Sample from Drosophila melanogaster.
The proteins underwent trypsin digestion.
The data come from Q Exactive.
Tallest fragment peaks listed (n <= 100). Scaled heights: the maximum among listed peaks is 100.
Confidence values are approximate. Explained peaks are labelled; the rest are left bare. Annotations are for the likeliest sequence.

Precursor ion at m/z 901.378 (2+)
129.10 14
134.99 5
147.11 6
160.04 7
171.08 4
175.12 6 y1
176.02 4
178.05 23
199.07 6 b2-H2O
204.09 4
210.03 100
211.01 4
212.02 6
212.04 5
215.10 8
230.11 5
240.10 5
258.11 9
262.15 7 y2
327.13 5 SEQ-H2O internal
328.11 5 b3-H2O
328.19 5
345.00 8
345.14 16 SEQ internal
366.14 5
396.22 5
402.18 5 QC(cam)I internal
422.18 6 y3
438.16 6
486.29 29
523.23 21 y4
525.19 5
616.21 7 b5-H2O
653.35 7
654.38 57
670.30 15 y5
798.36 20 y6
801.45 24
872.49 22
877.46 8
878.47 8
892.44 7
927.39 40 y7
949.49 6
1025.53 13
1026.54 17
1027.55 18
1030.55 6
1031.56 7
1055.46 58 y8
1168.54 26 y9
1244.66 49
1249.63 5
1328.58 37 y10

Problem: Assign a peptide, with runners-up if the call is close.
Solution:
1) ESEQC(cam)IQEQFTC(cam)SR - firm

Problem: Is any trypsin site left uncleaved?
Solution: Zero.

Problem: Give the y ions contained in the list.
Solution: y1, y2, y3, y4, y5, y6, y7, y8, y9 and y10.

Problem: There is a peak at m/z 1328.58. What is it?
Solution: The annotation at m/z 1328.58 is y10, which stands for the last 10 residues (CIQEQFTCSR), charge 1+.

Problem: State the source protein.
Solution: FI09530p (CG32302-RA, C9QP78), residues 144 to 157 (shared; other genes: 2).